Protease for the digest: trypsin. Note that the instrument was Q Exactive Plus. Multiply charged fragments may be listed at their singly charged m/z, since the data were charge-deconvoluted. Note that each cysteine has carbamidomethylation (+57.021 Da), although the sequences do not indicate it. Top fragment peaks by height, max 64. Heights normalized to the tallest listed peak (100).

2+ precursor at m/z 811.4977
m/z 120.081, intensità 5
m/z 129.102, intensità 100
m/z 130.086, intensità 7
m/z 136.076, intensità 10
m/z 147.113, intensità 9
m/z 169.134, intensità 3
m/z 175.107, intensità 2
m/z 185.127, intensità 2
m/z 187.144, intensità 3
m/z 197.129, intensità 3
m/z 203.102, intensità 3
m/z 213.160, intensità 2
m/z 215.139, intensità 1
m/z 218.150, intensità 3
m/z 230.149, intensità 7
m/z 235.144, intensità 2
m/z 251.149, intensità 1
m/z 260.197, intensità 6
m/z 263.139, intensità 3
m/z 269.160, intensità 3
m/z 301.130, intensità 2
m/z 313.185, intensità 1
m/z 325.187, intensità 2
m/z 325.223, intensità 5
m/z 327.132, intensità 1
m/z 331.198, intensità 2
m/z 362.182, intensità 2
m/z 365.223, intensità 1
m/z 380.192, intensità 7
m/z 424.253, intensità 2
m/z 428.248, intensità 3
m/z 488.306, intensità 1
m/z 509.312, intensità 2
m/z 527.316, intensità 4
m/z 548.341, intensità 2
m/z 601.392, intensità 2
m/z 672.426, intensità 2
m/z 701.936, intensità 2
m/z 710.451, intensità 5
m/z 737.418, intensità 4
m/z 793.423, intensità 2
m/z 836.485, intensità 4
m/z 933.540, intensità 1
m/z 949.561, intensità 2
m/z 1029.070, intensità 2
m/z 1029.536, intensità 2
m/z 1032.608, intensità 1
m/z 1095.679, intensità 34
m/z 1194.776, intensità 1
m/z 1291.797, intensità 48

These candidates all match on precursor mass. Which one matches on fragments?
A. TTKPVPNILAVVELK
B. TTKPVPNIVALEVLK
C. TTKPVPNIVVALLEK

The answer is B, TTKPVPNIVALEVLK. Series b and y, matched ions: 11 for A, 13 for B and 10 for C.

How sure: 99%
Fragment ions: 129.10 -> y1-H2O | 130.09 -> y1-NH3 | 147.11 -> y1 | 169.13 -> internal PV-CO | 175.11 -> a2 | 185.13 -> internal AL | 197.13 -> internal PV | 203.10 -> b2 | 213.16 -> internal IV | 230.15 -> internal TK | 260.20 -> y2 | 313.19 -> b3-H2O | 325.19 -> internal PNI | 325.22 -> internal KPV | 331.20 -> b3 | 424.25 -> internal VPNI | 428.25 -> b4 | 488.31 -> y4 | 509.31 -> b5-H2O | 527.32 -> b5 | 548.34 -> y10++ | 601.39 -> y5 | 672.43 -> y6 | 701.94 -> y13-NH3++ | 710.45 -> y13++ | 933.54 -> b9-NH3 | 1095.68 -> y10 | 1291.80 -> y12